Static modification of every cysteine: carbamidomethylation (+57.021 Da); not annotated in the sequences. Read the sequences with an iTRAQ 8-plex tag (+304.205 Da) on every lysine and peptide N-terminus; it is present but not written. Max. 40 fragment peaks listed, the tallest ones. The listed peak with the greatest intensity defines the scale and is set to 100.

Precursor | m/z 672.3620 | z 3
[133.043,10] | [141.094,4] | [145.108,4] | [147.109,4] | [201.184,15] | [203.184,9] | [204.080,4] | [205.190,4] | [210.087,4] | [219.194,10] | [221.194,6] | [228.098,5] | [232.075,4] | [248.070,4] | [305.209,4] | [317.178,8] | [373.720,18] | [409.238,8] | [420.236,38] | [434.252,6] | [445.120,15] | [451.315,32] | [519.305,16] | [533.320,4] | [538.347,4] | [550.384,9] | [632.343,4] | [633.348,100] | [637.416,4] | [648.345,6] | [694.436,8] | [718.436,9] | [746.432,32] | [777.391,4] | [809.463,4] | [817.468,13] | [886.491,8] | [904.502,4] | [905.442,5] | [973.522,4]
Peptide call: DVNLASCAADGSVK, 0.99
Intensity explained: 67%; Bond coverage: 11 of 13; From protein: U4/U6 small nuclear ribonucleoprotein Prp4 (Prpf4, D4A7J8); Observed mass: 2014.064 Da; Order not fixed by the main ion series: C7-A9
Peaks accounted for:
[133.043,10] (imm. C(cam)) | [141.094,4] (none) | [145.108,4] (none) | [147.109,4] (none) | [201.184,15] (none) | [203.184,9] (none) | [204.080,4] (int(CA-CO)) | [205.190,4] (none) | [210.087,4] (none) | [219.194,10] (none) | [221.194,6] (none) | [228.098,5] (none) | [232.075,4] (int(CA)) | [248.070,4] (int(SC)) | [305.209,4] (whole tag) | [317.178,8] (none) | [373.720,18] (none) | [409.238,8] (none) | [420.236,38] (b1) | [434.252,6] (none) | [445.120,15] (none) | [451.315,32] (y1) | [519.305,16] (b2) | [533.320,4] (none) | [538.347,4] (none) | [550.384,9] (y2) | [632.343,4] (none) | [633.348,100] (b3) | [637.416,4] (y3) | [648.345,6] (none) | [694.436,8] (y4) | [718.436,9] (a4) | [746.432,32] (b4) | [777.391,4] (none) | [809.463,4] (y5) | [817.468,13] (b5) | [886.491,8] (b6-H2O) | [904.502,4] (b6) | [905.442,5] (none) | [973.522,4] (none)

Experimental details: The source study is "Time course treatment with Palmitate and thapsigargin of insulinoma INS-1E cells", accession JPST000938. Material from Rattus rattus was analysed. Sample conditions: material: INS-1E insulinoma cells; strain: INS-1E. The proteins had been digested by trypsin. Instrument: LTQ Orbitrap Velos (fragmentation by HCD).